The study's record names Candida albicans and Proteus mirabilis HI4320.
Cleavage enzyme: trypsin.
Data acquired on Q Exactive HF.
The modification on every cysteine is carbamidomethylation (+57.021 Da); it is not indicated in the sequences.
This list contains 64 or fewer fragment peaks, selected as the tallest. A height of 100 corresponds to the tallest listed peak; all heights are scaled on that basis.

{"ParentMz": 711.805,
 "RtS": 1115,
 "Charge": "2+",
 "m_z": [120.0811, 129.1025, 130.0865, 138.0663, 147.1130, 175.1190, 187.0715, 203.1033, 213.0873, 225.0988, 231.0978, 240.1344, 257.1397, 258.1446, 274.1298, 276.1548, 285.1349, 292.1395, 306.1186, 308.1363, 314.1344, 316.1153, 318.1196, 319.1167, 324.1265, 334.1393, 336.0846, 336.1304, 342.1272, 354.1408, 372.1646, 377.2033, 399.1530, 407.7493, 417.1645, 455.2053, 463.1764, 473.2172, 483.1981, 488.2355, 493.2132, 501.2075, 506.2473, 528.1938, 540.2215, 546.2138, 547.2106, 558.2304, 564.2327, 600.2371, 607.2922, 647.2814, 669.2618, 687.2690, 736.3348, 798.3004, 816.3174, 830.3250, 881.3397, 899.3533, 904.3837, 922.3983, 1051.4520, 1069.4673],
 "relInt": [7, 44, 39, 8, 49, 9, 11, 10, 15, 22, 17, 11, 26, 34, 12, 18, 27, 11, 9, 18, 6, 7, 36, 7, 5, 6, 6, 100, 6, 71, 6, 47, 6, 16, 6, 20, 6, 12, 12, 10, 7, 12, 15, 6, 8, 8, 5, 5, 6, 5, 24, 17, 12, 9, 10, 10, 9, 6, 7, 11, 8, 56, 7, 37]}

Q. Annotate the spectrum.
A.
- y1, 147.1130
- y2, 276.1548
- y3, 377.2033
- y4, 506.2473
- y5, 607.2922
- y6, 736.3348
- y8, 922.3983
- y9, 1069.4673
- y11²⁺, 647.2814
- b3, 354.1408
- b4, 501.2075
- b5, 558.2304
- b6, 687.2690
- b7, 816.3174
- y1-H2O, 129.1025
- y1-NH3, 130.0865
- y2-H2O, 258.1446
- y4-H2O, 488.2355
- y8-H2O, 904.3837
- y9-H2O, 1051.4520
- b3-H2O, 336.1304
- b4-H2O, 483.1981
- b5-H2O, 540.2215
- b6-H2O, 669.2618
- b7-H2O, 798.3004
- b8-H2O, 899.3533
- a4, 473.2172
- internal GE, 187.0715
- internal ET-CO, 203.1033
- internal ET-H2O, 213.0873
- internal SH, 225.0988
- internal ET, 231.0978
- internal HF-CO, 257.1397
- internal HF, 285.1349
- internal GEE, 316.1153
- internal FGE, 334.1393
- internal SHF, 372.1646
- internal GEET, 417.1645
- imm(F), 120.0811

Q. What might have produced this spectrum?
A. ESHFGEETETEK
Match confidence: confident
Runners-up: -

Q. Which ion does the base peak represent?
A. Identity of m/z 336.1304: b3-H2O - the first 3 residues (ESH), charge 1+ after loss of water.